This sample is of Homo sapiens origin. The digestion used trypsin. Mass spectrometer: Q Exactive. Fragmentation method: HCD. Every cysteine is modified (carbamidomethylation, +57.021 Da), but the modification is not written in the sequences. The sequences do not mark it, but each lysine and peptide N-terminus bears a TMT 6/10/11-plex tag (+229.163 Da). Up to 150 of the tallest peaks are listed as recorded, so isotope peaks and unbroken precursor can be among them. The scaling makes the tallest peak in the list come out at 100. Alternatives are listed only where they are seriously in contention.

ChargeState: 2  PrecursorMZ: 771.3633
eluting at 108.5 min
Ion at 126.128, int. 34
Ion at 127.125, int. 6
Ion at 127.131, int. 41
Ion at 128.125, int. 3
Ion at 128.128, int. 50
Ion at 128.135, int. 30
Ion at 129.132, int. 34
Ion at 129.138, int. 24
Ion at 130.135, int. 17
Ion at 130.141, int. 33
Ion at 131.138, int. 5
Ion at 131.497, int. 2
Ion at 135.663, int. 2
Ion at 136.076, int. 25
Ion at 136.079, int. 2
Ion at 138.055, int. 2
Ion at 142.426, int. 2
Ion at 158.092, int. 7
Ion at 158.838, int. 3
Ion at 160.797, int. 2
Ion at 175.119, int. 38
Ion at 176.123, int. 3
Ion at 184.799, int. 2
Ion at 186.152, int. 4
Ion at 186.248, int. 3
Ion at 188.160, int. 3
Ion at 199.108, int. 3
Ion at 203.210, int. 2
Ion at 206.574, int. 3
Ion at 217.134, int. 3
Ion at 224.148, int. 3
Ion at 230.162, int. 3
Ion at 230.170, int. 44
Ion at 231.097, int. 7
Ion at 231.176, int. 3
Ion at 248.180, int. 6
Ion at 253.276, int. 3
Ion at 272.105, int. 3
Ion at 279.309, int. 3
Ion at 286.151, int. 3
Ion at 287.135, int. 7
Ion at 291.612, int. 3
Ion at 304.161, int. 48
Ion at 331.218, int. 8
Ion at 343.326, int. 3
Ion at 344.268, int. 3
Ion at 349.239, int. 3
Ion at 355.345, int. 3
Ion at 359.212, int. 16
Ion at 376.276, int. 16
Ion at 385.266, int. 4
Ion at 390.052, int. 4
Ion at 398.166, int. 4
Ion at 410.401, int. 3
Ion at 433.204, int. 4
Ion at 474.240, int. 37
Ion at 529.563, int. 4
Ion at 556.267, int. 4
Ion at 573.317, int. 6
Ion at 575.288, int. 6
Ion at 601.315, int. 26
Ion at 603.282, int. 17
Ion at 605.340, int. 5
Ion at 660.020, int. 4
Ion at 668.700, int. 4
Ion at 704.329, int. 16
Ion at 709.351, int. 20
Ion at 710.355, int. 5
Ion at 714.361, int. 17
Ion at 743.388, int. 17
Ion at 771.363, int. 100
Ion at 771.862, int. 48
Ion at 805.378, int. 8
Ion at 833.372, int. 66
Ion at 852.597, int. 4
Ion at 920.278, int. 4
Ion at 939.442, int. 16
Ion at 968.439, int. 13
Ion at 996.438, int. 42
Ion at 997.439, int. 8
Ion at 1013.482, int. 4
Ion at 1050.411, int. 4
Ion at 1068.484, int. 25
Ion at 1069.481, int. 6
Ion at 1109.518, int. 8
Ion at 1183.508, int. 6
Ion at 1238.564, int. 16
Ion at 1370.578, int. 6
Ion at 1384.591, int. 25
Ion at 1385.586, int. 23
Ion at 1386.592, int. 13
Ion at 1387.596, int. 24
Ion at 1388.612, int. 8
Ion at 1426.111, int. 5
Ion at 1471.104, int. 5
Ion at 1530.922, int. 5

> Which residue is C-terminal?
R, arginine.

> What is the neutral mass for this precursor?
From (m/z − 1.00728) × 2 we get 1540.712 Da.

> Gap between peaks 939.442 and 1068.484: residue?
gap=129.042; residue=glutamine (Q) with deamidation; residue mass=129.043

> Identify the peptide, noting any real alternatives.
EDQ(+0.98)TEYLEER (99%)

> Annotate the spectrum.
771.363: precursor^2
833.372: b5
128.128: tag reporter
771.862: precursor^2 13C
304.161: y2
230.170: intact tag
996.438: b6
127.131: tag reporter
175.119: y1
474.240: b2
126.128: tag reporter
129.132: tag reporter
130.141: tag reporter
128.135: tag reporter
136.076: Y immonium
1068.484: y8
129.138: tag reporter
709.351: y5
130.135: tag reporter
603.282: b3
704.329: b4
359.212: b1
1238.564: b8
939.442: y7
968.439: a6
331.218: a1
997.439: b6 13C
1109.518: b7
805.378: a5
231.097: int(Q(+0.98)T)
287.135: y2-NH3
158.092: y1-NH3
1183.508: y9
127.125: tag reporter
575.288: a3
1069.481: y8 13C
710.355: y5 13C
131.138: tag reporter
433.204: y3
176.123: y1 13C
286.151: y2-H2O
128.125: tag reporter
231.176: intact tag 13C

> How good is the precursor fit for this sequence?
With a calculated m/z of 771.3621, the error comes to +1.6 ppm.